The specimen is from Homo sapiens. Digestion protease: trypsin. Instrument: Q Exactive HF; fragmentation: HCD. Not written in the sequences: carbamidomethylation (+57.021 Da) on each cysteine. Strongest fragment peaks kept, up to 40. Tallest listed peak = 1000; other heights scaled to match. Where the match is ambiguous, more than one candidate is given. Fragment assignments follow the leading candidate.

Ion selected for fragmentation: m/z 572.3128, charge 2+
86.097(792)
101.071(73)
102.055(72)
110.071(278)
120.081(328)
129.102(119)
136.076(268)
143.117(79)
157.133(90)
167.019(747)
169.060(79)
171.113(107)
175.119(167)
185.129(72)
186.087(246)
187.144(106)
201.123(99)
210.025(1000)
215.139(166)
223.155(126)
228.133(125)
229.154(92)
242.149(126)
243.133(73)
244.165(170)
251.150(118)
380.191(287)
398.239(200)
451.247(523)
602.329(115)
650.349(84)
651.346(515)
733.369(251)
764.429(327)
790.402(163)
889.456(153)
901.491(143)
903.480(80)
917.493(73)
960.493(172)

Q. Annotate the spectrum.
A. y1+ at 175.12; y5+ at 651.35; y6+ at 764.43; y7+ at 901.49; y7++ at 451.25; b2+ at 243.13; b3+ at 380.19; a2+ at 215.14; int. IS at 201.12; int. HI-CO at 223.16; int. HI at 251.15; imm(L/I) at 86.10; imm(E) at 102.06; imm(H) at 110.07; imm(F) at 120.08

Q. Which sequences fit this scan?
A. IEHIFEISR
Match confidence: fairly high, 95%

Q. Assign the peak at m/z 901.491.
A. The peak at m/z 901.491 is the ion y7+, which here means the last 7 residues (HIFEISR), charge 1+.

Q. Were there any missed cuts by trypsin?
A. No missed sites.

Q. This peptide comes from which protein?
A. Astrocytic phosphoprotein PEA-15 (PEA15, Q15121), residues 63 to 71.

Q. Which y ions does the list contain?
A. y1, y5, y6 and y7.